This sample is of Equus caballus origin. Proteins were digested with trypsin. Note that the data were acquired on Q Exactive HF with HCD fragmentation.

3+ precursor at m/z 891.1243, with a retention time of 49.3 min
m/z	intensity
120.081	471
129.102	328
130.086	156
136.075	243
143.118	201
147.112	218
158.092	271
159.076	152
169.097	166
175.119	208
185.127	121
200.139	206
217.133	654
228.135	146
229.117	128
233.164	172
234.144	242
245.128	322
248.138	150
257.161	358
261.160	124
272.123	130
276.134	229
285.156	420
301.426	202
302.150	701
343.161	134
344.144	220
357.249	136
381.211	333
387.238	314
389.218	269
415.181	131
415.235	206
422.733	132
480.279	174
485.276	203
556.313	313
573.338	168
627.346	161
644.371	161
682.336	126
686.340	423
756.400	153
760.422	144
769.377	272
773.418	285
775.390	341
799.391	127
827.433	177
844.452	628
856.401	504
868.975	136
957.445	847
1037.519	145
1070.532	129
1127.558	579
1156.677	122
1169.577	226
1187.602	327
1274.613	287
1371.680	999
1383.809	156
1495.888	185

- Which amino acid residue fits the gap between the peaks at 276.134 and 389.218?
  The spacing comes out at 113.084. That corresponds to leucine or isoleucine (L/I), residue mass 113.084.

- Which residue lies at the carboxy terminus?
  Lysine (K).

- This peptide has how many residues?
  25 residues long.

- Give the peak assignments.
  147.112: y1 +K
234.144: y2 +S
381.211: y3 +F
480.279: y4 +V
682.336: y6 +SD
769.377: y7 +S
856.401: y8 +S
957.445: y9 +T
1070.532: y10 +I
1127.558: y11 +G
1274.613: y12 +F
1371.680: y13 +P
686.340: y13^2+
276.134: b2 +QF
389.218: b3 +L
573.338: b5 +LA
644.371: b6 +A
773.418: b7 +E
844.452: b8 +A
1187.602: b11 +IDD
129.102: y1-H2O
130.086: y1-NH3
485.276: b4-NH3
556.313: b5-NH3
627.346: b6-NH3
827.433: b8-NH3
1169.577: b11-H2O
248.138: a2
185.127: int(LA)
217.133: int(PF-CO)
229.117: int(ID)
233.164: int(FL-CO)
245.128: int(PF)
261.160: int(FL)
272.123: int(AAE)
302.150: int(PFG)
343.161: int(AAEA)
344.144: int(IDD)
415.181: int(AIDD)
415.235: int(IPFG)
120.081: F immonium

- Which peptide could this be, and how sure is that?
  QFLLAAEAIDDIPFGITSSSDVFSK, near certain

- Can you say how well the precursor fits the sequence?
  From the calculated m/z, 891.1216, an error of +3.1 ppm follows.